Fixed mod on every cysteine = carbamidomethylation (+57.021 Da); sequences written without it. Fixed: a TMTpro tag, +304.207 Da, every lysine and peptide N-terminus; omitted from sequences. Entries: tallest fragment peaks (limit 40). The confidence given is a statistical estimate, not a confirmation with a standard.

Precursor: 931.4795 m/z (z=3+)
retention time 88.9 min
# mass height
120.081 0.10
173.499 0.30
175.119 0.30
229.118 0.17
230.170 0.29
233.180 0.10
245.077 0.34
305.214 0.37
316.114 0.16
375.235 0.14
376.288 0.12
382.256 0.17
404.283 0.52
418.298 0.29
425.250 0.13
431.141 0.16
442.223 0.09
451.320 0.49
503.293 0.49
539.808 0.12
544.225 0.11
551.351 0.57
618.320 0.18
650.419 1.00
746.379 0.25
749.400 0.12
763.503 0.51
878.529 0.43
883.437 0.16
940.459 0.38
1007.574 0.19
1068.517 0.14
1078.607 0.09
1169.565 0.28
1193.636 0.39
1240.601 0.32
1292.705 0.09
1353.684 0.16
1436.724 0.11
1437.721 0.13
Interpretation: VFVLDEADVM[Oxidation]IATQGHQDQSIR - 99%
Modifications: oxidation on M10 | Chemical formula: C114[13C]7H195N31[15N]2O40S | Calculated mass: 2791.4135 Da | Mass error: +1.1 ppm | Matched intensity: 80% | Backbone bonds with an ion: 20 of 21 | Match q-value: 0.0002 | Neutral mass: 2791.417 Da | Residues whose order the peaks leave open: S20-I21
Peaks accounted for: b3 (650.419), b2 (551.351), b1 (404.283), b4 (763.503), y4 (503.293), b5 (878.529), b8 (1193.636), y8 (940.459), intact tag (305.214), int. DE (245.077), y11 (1240.601), y1 (175.119), y10 (1169.565), y6 (746.379), b6 (1007.574), y5 (618.320), int. LD (229.118), int. DEAD (431.141), int. DEA (316.114), y12 (1353.684), y7 (883.437), y9 (1068.517), y3 (375.235), y13-CH4SO M+1 (1437.721), a1 (376.288), y13-CH4SO (1436.724), imm F (120.081), b7 (1078.607), y7++ (442.223), b9 (1292.705)

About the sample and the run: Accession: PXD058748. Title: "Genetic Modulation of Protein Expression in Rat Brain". The sample comes from Rattus norvegicus. The sample: material: whole brain. Proteins were digested with trypsin. How were the spectra acquired? On Orbitrap Fusion, using HCD.